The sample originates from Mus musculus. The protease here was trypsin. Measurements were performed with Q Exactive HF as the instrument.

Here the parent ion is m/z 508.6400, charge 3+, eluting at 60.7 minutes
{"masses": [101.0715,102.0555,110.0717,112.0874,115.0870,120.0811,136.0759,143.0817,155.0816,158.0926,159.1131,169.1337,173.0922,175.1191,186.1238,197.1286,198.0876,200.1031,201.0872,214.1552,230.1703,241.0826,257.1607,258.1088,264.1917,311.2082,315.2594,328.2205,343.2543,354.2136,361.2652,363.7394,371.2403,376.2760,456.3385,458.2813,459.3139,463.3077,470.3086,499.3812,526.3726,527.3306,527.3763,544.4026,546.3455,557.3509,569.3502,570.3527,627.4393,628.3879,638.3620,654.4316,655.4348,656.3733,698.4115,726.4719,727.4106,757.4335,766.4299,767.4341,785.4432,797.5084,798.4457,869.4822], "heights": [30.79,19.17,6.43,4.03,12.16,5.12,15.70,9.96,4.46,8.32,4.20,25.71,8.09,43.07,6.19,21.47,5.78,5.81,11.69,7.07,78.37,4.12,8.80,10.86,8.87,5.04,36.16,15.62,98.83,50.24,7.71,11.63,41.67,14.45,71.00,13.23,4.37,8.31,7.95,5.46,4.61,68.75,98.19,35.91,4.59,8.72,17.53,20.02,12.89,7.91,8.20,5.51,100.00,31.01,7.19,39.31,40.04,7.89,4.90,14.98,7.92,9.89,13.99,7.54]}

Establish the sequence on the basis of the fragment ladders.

For precursor m/z 508.6400 and charge 3+: neutral mass 1522.898 Da.

y series, reading in from the C-terminus, initial value water plus a proton (19.018):
y1 175.1191: +156.1013 = R
y3 371.2403: +196.1212 = a mass that would fit P + V
y4 470.3086: +99.0683 = V
y5 527.3306: +57.0220 = G
y6 656.3733: +129.0427 = E
y7 727.4106: +71.0373 = A
y8 798.4457: +71.0351 = A
y9 869.4822: +71.0365 = A
Last y ion to whole peptide (MH+): 654.42 = an unresolved gap

b series, N-terminal residue first, counted from a proton (1.007):
b1 343.2543: +342.2470 = L/I with the terminal +229.16
b2 456.3385: +113.0842 = L/I
b3 527.3763: +71.0378 = A
b4 655.4348: +128.0585 = Q
b5 726.4719: +71.0371 = A
b6 797.5084: +71.0365 = A

From these steps alone: (+229.16)-LLAQAAAEGV{196.1212}R. Each L may be isoleucine.

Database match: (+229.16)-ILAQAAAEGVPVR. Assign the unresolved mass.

- PV: calculated 196.121, observed 196.1212
The whole peptide comes to 1522.903 Da, against 1522.898 measured.

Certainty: fairly confident, 90%
Identified fragments:
immonium Q	101.0715
immonium E	102.0555
immonium R-17	112.0874
int(AA-28)	115.0870
int(AA)	143.0817
y1-17	158.0926
int(VP-28)	169.1337
int(AE-28)	173.0922
y1	175.1191
y3^2	186.1238
int(VP)	197.1286
int(AQ)	200.1031
int(AE)	201.0872
whole tag	230.1703
y2-17	257.1607
int(AEG)	258.1088
a1	315.2594
b1	343.2543
y3-17	354.2136
y3	371.2403
b2	456.3385
y4	470.3086
a3	499.3812
y5	527.3306
b3	527.3763
a4	627.4393
y6-18	638.3620
b4	655.4348
y6	656.3733
b5	726.4719
y7	727.4106
b6	797.5084
y8	798.4457
y9	869.4822